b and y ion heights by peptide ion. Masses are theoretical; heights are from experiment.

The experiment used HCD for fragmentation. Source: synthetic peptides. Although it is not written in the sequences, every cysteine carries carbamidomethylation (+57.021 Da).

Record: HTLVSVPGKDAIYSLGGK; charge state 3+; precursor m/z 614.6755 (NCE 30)
<peaks>
MZ 131.081 INT 38 y(3)++
MZ 147.113 INT 388 y(1)+
MZ 204.134 INT 93 y(2)+
MZ 239.114 INT 365 b(2)+
MZ 261.156 INT 220 y(3)+
MZ 352.198 INT 92 b(3)+
MZ 374.240 INT 74 y(4)+
MZ 451.266 INT 144 b(4)+
MZ 461.272 INT 107 y(5)+
MZ 517.785 INT 76 b(10)++
MZ 526.293 INT 157 y(10)++
MZ 538.298 INT 138 b(5)+
MZ 603.330 INT 1000 y(12)++
MZ 624.335 INT 248 y(6)+
MZ 637.367 INT 257 b(6)+
MZ 802.456 INT 236 y(16)++
MZ 808.456 INT 224 y(8)+
MZ 852.980 INT 169 y(17)++
MZ 923.483 INT 346 y(9)+
MZ 1205.652 INT 228 y(12)+
</peaks>

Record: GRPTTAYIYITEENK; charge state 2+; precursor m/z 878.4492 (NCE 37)
<peaks>
MZ 147.113 INT 390 y(1)+
MZ 214.130 INT 82 b(2)+
MZ 261.156 INT 423 y(2)+
MZ 390.198 INT 97 y(3)+
MZ 584.315 INT 160 b(6)+
MZ 620.289 INT 314 y(5)+
MZ 747.378 INT 475 b(7)+
MZ 860.462 INT 1000 b(8)+
MZ 1023.526 INT 814 b(9)+
MZ 1136.610 INT 323 b(10)+
MZ 1366.700 INT 158 b(12)+
</peaks>

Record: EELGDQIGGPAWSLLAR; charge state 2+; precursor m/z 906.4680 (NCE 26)
<peaks>
MZ 175.119 INT 45 y(1)+
MZ 246.156 INT 72 y(2)+
MZ 259.092 INT 69 b(2)+
MZ 359.240 INT 63 y(3)+
MZ 372.177 INT 30 b(3)+
MZ 429.198 INT 13 b(4)+
MZ 472.324 INT 38 y(4)+
MZ 544.225 INT 39 b(5)+
MZ 559.356 INT 142 y(5)+
MZ 570.830 INT 4 y(11)++
MZ 634.859 INT 10 y(12)++
MZ 672.284 INT 112 b(6)+
MZ 692.373 INT 4 y(13)++
MZ 720.883 INT 22 y(14)++
MZ 745.436 INT 71 y(6)+
MZ 777.425 INT 201 y(15)++
MZ 785.368 INT 152 b(7)+
MZ 816.473 INT 9 y(7)+
MZ 841.947 INT 6 y(16)++
MZ 842.389 INT 30 b(8)+
MZ 899.411 INT 29 b(9)+
MZ 913.525 INT 183 y(8)+
MZ 970.547 INT 213 y(9)+
MZ 1027.568 INT 1000 y(10)+
MZ 1067.500 INT 17 b(11)+
MZ 1140.652 INT 255 y(11)+
MZ 1253.580 INT 22 b(12)+
MZ 1268.711 INT 84 y(12)+
MZ 1340.612 INT 10 b(13)+
MZ 1383.738 INT 43 y(13)+
MZ 1440.759 INT 95 y(14)+
MZ 1553.844 INT 16 y(15)+
MZ 1566.780 INT 11 b(15)+
MZ 1637.817 INT 6 b(16)+
</peaks>

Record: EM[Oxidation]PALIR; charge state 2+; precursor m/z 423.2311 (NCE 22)
<peaks>
MZ 175.119 INT 45 y(1)+
MZ 277.085 INT 181 b(2)+
MZ 285.192 INT 490 y(5)++
MZ 288.203 INT 126 y(2)+
MZ 358.710 INT 26 y(6)++
MZ 401.287 INT 107 y(3)+
MZ 472.324 INT 31 y(4)+
MZ 569.377 INT 1000 y(5)+
MZ 716.412 INT 2 y(6)+
</peaks>

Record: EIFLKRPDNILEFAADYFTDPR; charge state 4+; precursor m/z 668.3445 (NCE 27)
<peaks>
MZ 175.119 INT 88 y(1)+
MZ 272.172 INT 1000 y(2)+
MZ 318.161 INT 81 y(5)++
MZ 387.199 INT 64 y(3)+
MZ 390.202 INT 48 b(3)+
MZ 399.693 INT 54 y(6)++
MZ 488.246 INT 271 y(4)+
MZ 635.315 INT 395 y(5)+
MZ 670.390 INT 56 b(11)++
MZ 734.912 INT 380 b(12)++
MZ 798.378 INT 130 y(6)+
MZ 808.446 INT 308 b(13)++
MZ 843.964 INT 228 b(14)++
MZ 879.483 INT 125 b(15)++
MZ 913.405 INT 100 y(7)+
MZ 936.996 INT 523 b(16)++
MZ 1018.528 INT 79 b(17)++
</peaks>

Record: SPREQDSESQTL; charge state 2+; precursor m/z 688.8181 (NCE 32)
<peaks>
MZ 132.102 INT 145 y(1)+
MZ 185.092 INT 46 b(2)+
MZ 233.150 INT 585 y(2)+
MZ 341.193 INT 69 b(3)+
MZ 357.164 INT 40 b(6)++
MZ 361.208 INT 31 y(3)+
MZ 400.680 INT 44 b(7)++
MZ 465.202 INT 235 b(8)++
MZ 470.236 INT 38 b(4)+
MZ 508.718 INT 135 b(9)++
MZ 572.747 INT 76 b(10)++
MZ 598.294 INT 128 b(5)+
MZ 623.271 INT 167 b(11)++
MZ 713.321 INT 432 b(6)+
MZ 800.353 INT 258 b(7)+
MZ 929.396 INT 1000 b(8)+
MZ 1016.428 INT 481 b(9)+
MZ 1144.487 INT 721 b(10)+
MZ 1245.534 INT 42 b(11)+
</peaks>

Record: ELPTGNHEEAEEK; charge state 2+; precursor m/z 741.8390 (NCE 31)
<peaks>
MZ 147.113 INT 43 y(1)+
MZ 243.134 INT 38 b(2)+
MZ 276.155 INT 86 y(2)+
MZ 405.198 INT 6 y(3)+
MZ 436.193 INT 5 y(7)++
MZ 476.235 INT 32 y(4)+
MZ 521.725 INT 42 y(9)++
MZ 572.249 INT 74 y(10)++
MZ 605.278 INT 26 y(5)+
MZ 620.776 INT 1000 y(11)++
MZ 668.786 INT 4 b(12)++
MZ 677.318 INT 51 y(12)++
MZ 734.320 INT 41 y(6)+
MZ 749.358 INT 4 b(7)+
MZ 871.379 INT 47 y(7)+
MZ 985.422 INT 24 y(8)+
MZ 1042.444 INT 80 y(9)+
MZ 1078.480 INT 8 b(10)+
MZ 1143.491 INT 65 y(10)+
MZ 1207.523 INT 19 b(11)+
MZ 1240.544 INT 177 y(11)+
MZ 1336.565 INT 6 b(12)+
</peaks>

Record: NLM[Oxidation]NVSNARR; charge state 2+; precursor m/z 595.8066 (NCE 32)
<peaks>
MZ 175.119 INT 1000 y(1)+
MZ 228.134 INT 386 b(2)+
MZ 375.170 INT 99 b(3)+
MZ 408.725 INT 141 y(7)++
MZ 482.243 INT 245 y(8)++
MZ 538.785 INT 269 y(9)++
MZ 603.332 INT 254 y(5)+
MZ 702.401 INT 181 y(6)+
MZ 816.443 INT 135 y(7)+
MZ 963.479 INT 93 y(8)+
MZ 1016.494 INT 152 b(9)+
</peaks>

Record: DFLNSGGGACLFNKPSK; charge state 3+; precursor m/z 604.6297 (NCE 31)
<peaks>
MZ 147.113 INT 195 y(1)+
MZ 234.145 INT 64 y(2)+
MZ 263.103 INT 1000 b(2)+
MZ 331.198 INT 531 y(3)+
MZ 376.187 INT 129 b(3)+
MZ 459.293 INT 90 y(4)+
MZ 497.263 INT 62 y(8)++
MZ 532.781 INT 34 y(9)++
MZ 561.292 INT 100 y(10)++
MZ 573.336 INT 158 y(5)+
MZ 577.262 INT 32 b(5)+
MZ 589.803 INT 159 y(11)++
MZ 618.314 INT 472 y(12)++
MZ 661.830 INT 757 y(13)++
MZ 718.851 INT 988 y(14)++
MZ 720.404 INT 223 y(6)+
MZ 775.393 INT 601 y(15)++
MZ 833.488 INT 101 y(7)+
MZ 993.519 INT 164 y(8)+
MZ 1178.599 INT 42 y(11)+
MZ 1235.620 INT 48 y(12)+
MZ 1322.652 INT 36 y(13)+
</peaks>

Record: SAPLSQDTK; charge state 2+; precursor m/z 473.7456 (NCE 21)
<peaks>
MZ 147.113 INT 15 y(1)+
MZ 159.076 INT 49 b(2)+
MZ 246.127 INT 11 y(4)++
MZ 248.160 INT 45 y(2)+
MZ 256.129 INT 9 b(3)+
MZ 346.185 INT 13 y(6)++
MZ 369.213 INT 6 b(4)+
MZ 394.711 INT 1000 y(7)++
MZ 430.230 INT 12 y(8)++
MZ 491.246 INT 7 y(4)+
MZ 578.278 INT 54 y(5)+
MZ 691.362 INT 85 y(6)+
MZ 788.415 INT 140 y(7)+
</peaks>

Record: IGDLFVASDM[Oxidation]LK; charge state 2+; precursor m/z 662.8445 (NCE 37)
<peaks>
MZ 147.113 INT 77 y(1)+
MZ 171.113 INT 116 b(2)+
MZ 260.197 INT 106 y(2)+
MZ 286.140 INT 1000 b(3)+
MZ 399.224 INT 32 b(4)+
MZ 407.232 INT 140 y(3)+
MZ 522.259 INT 73 y(4)+
MZ 546.292 INT 59 b(5)+
MZ 609.291 INT 150 y(5)+
MZ 680.328 INT 294 y(6)+
MZ 716.398 INT 70 b(7)+
MZ 779.397 INT 179 y(7)+
MZ 926.465 INT 113 y(8)+
MZ 1039.549 INT 14 y(9)+
MZ 1211.598 INT 16 y(11)+
</peaks>

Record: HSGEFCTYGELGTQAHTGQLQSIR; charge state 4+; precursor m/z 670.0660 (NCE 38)
<peaks>
MZ 175.119 INT 607 y(1)+
MZ 225.098 INT 496 b(2)+
MZ 288.203 INT 114 y(2)+
MZ 347.193 INT 97 y(9)+++
MZ 375.235 INT 243 y(3)+
MZ 411.162 INT 990 b(4)+
MZ 466.248 INT 81 y(13)+++
MZ 503.294 INT 244 y(4)+
MZ 520.286 INT 369 y(9)++
MZ 555.804 INT 104 y(10)++
MZ 558.231 INT 669 b(5)+
MZ 616.378 INT 184 y(5)+
MZ 670.357 INT 875 y(12)++
MZ 698.868 INT 546 y(13)++
MZ 718.261 INT 239 b(6)+
MZ 755.410 INT 331 y(14)++
MZ 801.458 INT 750 y(7)+
MZ 819.309 INT 349 b(7)+
MZ 848.442 INT 351 y(16)++
MZ 902.505 INT 1000 y(8)+
MZ 1039.564 INT 610 y(9)+
MZ 1110.601 INT 384 y(10)+
MZ 1168.436 INT 101 b(10)+
MZ 1238.660 INT 95 y(11)+
</peaks>